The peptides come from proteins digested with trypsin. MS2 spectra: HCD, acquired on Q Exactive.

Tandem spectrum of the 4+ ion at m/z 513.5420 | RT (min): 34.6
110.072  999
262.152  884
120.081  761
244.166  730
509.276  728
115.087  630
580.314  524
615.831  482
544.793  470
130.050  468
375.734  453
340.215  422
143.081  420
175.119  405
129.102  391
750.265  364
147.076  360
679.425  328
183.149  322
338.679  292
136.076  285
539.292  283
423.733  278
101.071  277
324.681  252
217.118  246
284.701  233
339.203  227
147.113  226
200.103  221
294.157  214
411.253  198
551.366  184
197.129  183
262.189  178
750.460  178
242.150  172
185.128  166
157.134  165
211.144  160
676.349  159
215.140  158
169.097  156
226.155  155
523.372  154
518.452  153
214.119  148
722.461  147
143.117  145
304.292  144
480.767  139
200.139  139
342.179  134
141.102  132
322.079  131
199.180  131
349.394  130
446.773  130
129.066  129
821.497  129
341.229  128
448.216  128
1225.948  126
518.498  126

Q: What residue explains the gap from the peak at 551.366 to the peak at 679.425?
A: The gap amounts to 128.059; the matching residue is glutamine (Q) at residue mass 128.059.

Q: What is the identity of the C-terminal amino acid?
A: It is arginine (R).

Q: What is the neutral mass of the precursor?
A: That works out to 2050.139 Da: (m/z − 1.00728) × 4.

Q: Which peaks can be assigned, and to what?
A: 101.071 (immonium Q) | 157.134 (a2) | 175.119 (y1) | 185.128 (b2) | 200.103 (int(AAG)) | 214.119 (int(AAA)) | 242.150 (int(GAL)) | 262.152 (y2) | 339.203 (int(PLQ)) | 340.215 (b6++) | 341.229 (b3) | 342.179 (int(QAAA)) | 375.734 (b7++) | 411.253 (b8++) | 446.773 (b9++) | 448.216 (y4) | 480.767 (y9++) | 509.276 (y10++) | 523.372 (a5) | 544.793 (y11++) | 551.366 (b5) | 580.314 (y12++) | 615.831 (y13++) | 679.425 (b6) | 750.460 (b7) | 821.497 (b8)

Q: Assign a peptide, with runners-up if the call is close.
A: LARPLQAAAAAGALATRGESR
Conf.: very high, 99%

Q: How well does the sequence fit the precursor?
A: The error is -0.3 ppm, given a calculated m/z of 513.5422.